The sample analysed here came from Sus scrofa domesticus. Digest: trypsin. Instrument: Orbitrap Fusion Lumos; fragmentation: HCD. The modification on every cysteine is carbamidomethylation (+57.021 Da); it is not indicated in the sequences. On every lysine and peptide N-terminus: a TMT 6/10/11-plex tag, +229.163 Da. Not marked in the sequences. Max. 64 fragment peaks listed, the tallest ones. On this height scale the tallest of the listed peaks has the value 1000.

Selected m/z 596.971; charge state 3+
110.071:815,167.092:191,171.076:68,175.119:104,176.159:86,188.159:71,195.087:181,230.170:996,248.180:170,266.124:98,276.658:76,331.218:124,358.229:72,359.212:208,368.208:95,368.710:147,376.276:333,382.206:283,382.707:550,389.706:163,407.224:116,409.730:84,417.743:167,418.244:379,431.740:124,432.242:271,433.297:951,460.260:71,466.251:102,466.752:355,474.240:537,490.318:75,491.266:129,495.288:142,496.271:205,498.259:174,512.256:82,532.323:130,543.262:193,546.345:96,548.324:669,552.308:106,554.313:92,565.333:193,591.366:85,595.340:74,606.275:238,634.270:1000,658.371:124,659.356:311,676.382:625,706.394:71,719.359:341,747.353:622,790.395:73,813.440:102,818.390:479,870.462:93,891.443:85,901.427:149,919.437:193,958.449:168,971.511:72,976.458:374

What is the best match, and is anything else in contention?
#1 EDCIATGHQDGK - very high

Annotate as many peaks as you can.
- 376.276: y1+
- 433.297: y2+
- 548.324: y3+
- 676.382: y4+
- 813.440: y5+
- 407.224: y5++
- 870.462: y6+
- 971.511: y7+
- 359.212: b1+
- 474.240: b2+
- 634.270: b3+
- 747.353: b4+
- 818.390: b5+
- 919.437: b6+
- 976.458: b7+
- 658.371: y4-H2O+
- 659.356: y4-NH3+
- 901.427: b6-H2O+
- 958.449: b7-H2O+
- 331.218: a1+
- 606.275: a3+
- 719.359: a4+
- 790.395: a5+
- 891.443: a6+
- 167.092: internal-GH-CO
- 195.087: internal-GH
- 266.124: internal-HQ
- 110.071: immonium H
- 230.170: cleaved tag

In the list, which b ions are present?
b1, b2, b3, b4, b5, b6 and b7.

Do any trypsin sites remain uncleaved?
No site was missed.

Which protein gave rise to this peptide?
WD repeat-containing protein 75 (WDR75, A0A8D1RUJ8), residues 215 to 226.

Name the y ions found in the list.
y1, y2, y3, y4, y5, y6 and y7.